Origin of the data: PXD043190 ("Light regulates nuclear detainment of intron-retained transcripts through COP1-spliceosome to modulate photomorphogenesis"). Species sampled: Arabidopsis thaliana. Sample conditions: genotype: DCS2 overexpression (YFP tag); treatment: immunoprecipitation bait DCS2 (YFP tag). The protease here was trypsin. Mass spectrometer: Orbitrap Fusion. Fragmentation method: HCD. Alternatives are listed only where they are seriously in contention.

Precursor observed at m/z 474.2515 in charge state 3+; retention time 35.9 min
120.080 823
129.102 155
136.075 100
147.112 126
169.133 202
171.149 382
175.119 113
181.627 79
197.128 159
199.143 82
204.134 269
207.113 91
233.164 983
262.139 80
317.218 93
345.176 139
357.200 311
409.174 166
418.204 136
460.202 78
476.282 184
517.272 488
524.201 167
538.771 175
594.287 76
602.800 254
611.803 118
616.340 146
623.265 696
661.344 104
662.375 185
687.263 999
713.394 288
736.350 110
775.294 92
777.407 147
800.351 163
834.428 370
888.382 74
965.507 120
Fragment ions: a2 = 171.149, y2 = 204.134, y11-H2O²⁺ = 602.800, y10-NH3²⁺ = 538.771, y1-H2O = 129.102, y1 = 147.112, y9 = 965.507, y11²⁺ = 611.803, y12²⁺ = 661.344, y3 = 317.218, b2 = 199.143
Possible identities:
1. VVEQGPHDELLGK (prob. 99%)
Elemental formula: C62H101N17O21 | Calculated mass: 1419.7358 Da | Mass error: -2.2 ppm | Share of listed intensity explained: 20% | Bond coverage: 6 of 12 | Precursor neutral mass: 1419.733 Da